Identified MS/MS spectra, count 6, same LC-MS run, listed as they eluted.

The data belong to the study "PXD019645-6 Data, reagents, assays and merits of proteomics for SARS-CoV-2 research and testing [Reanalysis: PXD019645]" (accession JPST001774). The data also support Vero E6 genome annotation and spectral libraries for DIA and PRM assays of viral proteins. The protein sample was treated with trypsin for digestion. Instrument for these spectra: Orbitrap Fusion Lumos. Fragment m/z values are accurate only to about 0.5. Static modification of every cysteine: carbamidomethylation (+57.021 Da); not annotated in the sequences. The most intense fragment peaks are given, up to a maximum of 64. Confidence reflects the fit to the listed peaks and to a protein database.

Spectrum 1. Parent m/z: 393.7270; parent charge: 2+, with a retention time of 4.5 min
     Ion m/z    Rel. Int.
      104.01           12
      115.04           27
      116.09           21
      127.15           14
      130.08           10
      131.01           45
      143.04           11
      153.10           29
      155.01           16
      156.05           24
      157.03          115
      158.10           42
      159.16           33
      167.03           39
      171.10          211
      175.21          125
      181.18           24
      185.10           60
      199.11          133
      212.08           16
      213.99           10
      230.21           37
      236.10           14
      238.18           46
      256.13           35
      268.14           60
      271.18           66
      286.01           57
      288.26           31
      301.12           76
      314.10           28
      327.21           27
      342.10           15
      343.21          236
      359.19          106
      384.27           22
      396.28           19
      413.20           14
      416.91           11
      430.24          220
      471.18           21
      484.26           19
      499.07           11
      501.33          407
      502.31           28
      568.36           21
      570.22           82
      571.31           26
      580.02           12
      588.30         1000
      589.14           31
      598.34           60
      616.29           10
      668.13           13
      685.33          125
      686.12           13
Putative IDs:
1. TPSAAAIR, 99%
PTMs: none
Formula: C33H59N11O11
Monoisotopic mass: 785.4396 Da
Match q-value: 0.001
Observed mass: 785.439 Da
Order not fixed by the main ion series: none
Peaks accounted for: 175.21 y1 | 288.26 y2 | 359.19 y3 | 430.24 y4 | 501.33 y5 | 588.30 y6 | 685.33 y7 | 343.21 y7++ | 199.11 b2 | 157.03 y1-H2O | 271.18 y2-NH3 | 570.22 y6-H2O | 181.18 b2-H2O | 268.14 b3-H2O | 171.10 a2 | 471.18 a6 | 502.31 y5 isotope | 589.14 y6 isotope

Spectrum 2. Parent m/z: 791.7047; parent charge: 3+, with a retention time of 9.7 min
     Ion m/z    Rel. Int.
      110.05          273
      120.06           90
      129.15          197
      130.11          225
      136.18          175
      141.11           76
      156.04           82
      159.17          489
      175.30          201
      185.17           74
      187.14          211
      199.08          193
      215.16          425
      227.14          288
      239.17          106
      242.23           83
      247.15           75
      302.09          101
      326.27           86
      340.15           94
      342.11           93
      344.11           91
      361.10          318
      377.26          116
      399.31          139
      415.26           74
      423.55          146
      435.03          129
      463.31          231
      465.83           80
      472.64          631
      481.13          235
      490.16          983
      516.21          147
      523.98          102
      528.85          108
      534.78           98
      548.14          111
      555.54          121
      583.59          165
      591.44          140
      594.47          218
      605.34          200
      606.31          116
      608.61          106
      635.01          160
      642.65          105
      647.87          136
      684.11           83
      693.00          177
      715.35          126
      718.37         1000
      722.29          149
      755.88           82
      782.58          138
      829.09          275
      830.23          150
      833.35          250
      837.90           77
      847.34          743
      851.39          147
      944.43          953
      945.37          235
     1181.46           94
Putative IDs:
1. ELTHLKEYWNDPELDEGER, 99%
PTMs: none
Formula: C104H153N27O37
Monoisotopic mass: 2372.0921 Da
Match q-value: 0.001
Observed mass: 2372.092 Da
Order not fixed by the main ion series: E1-H4, Y8-D11, G17-E18
Peaks accounted for: 175.30 y1 | 361.10 y3 | 490.16 y4 | 605.34 y5 | 718.37 y6 | 847.34 y7 | 944.43 y8 | 472.64 y8++ | 481.13 b4 | 594.47 b5 | 722.29 b6 | 851.39 b7 | 715.35 b11++ | 415.26 y7-H2O++ | 326.27 b3-H2O | 463.31 b4-H2O | 215.16 a2 | 344.11 b3 or y3-NH3 | 110.05 imm. H | 136.18 imm. Y | 159.17 imm. W | 945.37 y8 isotope

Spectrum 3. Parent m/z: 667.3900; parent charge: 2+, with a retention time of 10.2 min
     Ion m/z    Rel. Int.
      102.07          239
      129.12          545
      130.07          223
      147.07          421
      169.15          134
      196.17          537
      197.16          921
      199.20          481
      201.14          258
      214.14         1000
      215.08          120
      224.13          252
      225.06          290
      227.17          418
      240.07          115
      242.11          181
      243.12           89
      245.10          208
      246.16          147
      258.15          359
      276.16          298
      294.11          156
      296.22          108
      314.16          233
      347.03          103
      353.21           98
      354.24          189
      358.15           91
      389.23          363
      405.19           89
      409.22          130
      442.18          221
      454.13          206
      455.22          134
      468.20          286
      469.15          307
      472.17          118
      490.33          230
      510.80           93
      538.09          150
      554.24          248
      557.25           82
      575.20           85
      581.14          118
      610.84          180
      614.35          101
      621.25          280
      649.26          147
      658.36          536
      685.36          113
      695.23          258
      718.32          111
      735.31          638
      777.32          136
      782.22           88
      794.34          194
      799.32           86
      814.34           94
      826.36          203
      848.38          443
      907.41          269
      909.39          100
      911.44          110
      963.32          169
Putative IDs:
1. LLSLLQKDEFK, 99%
PTMs: none
Formula: C62H104N14O18
Monoisotopic mass: 1332.7653 Da
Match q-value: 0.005
Observed mass: 1332.765 Da
Order not fixed by the main ion series: Q6-K7
Peaks accounted for: 147.07 y1 | 294.11 y2 | 538.09 y4 | 794.34 y6 | 907.41 y7 | 510.80 y8++ | 554.24 y9++ | 610.84 y10++ | 227.17 b2 | 314.16 b3 | 911.44 b8 | 129.12 y1-H2O | 276.16 y2-H2O | 405.19 y3-H2O | 649.26 y5-NH3 | 777.32 y6-NH3 | 296.22 b3-H2O | 409.22 b4-H2O | 199.20 a2 | 658.36 precursor-H2O++

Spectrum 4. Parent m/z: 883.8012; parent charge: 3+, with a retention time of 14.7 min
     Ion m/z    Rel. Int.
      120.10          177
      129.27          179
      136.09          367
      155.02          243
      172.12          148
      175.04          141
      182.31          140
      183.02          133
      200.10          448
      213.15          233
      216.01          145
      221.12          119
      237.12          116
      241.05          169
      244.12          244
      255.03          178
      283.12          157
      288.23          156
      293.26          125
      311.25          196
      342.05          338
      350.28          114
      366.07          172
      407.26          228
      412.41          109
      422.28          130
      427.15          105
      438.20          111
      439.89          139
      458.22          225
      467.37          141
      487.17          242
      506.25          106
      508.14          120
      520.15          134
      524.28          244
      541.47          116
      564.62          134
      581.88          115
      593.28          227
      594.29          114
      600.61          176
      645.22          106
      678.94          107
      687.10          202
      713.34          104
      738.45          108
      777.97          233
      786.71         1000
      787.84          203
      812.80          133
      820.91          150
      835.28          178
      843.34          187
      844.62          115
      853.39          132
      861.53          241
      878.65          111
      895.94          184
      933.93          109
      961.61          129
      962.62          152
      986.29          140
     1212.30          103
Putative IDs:
1. QAEETYENIPGQSKITFLLQAIR, 99%
PTMs: none
Formula: C118H189N31O38
Monoisotopic mass: 2648.3810 Da
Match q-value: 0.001
Observed mass: 2648.382 Da
Order not fixed by the main ion series: Q1-A2, T5-N8, P10-I15, T16-F17, Q20-A21
Peaks accounted for: 175.04 y1 | 288.23 y2 | 487.17 y4 | 244.12 y4++ | 713.34 y6 | 961.61 y8 | 786.71 y14++ | 843.34 y15++ | 200.10 b2 | 458.22 b4 | 183.02 b2-NH3 | 172.12 a2 | 600.61 y16+++ or y5 | 120.10 imm. F | 136.09 imm. Y

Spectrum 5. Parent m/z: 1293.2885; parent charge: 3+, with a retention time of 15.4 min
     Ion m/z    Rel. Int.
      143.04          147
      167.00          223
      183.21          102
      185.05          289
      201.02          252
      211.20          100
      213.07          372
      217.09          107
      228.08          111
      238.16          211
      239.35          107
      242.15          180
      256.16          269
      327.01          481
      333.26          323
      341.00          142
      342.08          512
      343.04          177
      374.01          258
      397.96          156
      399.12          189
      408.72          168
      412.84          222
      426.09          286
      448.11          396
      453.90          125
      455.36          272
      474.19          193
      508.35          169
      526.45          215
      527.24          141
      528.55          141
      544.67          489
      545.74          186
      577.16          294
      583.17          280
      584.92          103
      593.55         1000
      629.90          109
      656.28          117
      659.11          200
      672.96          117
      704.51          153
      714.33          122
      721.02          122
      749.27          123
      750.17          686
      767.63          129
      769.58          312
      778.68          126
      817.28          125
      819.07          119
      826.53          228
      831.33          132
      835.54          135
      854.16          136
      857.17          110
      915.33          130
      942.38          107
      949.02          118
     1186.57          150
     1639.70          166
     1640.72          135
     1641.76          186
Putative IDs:
1. MIKLGLGIDEDEVAAEEPSAAVPDEIPPLEGDEDASR, 90%
PTMs: none
Formula: C165H265N41O64S
Monoisotopic mass: 3876.8463 Da
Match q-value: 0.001
Observed mass: 3876.844 Da
Order not fixed by the main ion series: M1-L6, G7-I8, D9-A15, E16-V22, P23-D24, E25-P27, P28-E30, G31-D32, A35-R37
Peaks accounted for: 333.26 y3 | 167.00 y3++ | 448.11 y4 | 577.16 y5 | 749.27 y7 | 544.67 y10++ | 714.33 y13++ | 1639.70 y15 | 656.28 b6 | 826.53 b8 | 778.68 b15++ | 217.09 a2 | 593.55 b11++ or y11++ | 1640.72 y15 isotope

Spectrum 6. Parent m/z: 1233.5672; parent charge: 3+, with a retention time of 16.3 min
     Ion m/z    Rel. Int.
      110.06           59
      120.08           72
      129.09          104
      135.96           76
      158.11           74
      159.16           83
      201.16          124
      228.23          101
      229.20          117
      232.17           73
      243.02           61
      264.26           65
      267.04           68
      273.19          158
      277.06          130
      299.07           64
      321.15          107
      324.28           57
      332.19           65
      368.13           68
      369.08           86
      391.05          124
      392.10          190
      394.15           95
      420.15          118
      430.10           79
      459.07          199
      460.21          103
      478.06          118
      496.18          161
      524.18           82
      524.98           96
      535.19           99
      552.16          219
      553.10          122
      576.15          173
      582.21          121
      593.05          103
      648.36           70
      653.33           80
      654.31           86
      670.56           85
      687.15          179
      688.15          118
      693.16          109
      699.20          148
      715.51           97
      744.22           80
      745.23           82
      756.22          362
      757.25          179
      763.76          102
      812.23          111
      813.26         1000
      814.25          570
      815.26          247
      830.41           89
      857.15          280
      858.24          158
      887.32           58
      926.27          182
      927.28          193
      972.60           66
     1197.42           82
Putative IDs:
1. GVTEHYGINIDDIDLISANM[+15.9949]ENALASIGGFCCGR, 90%
PTMs: oxidation on M20
Formula: C155H244N44O55S3
Monoisotopic mass: 3697.6811 Da
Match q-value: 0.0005
Observed mass: 3697.680 Da
Order not fixed by the main ion series: G1-H5, I8-A18, N19-A23, L24-S26, G33-R34
Peaks accounted for: 232.17 y2 | 392.10 y3 | 552.16 y4 | 699.20 y5 | 756.22 y6 | 813.26 y7 | 926.27 y8 | 1197.42 y11 | 887.32 y16++ | 524.18 b5 | 687.15 b6 | 744.22 b7 | 158.11 y1-NH3 | 369.08 b4-H2O | 129.09 a2 | 496.18 a5 | 110.06 imm. H | 120.08 imm. F | 135.96 imm. Y | 757.25 y6 isotope | 814.25 y7 isotope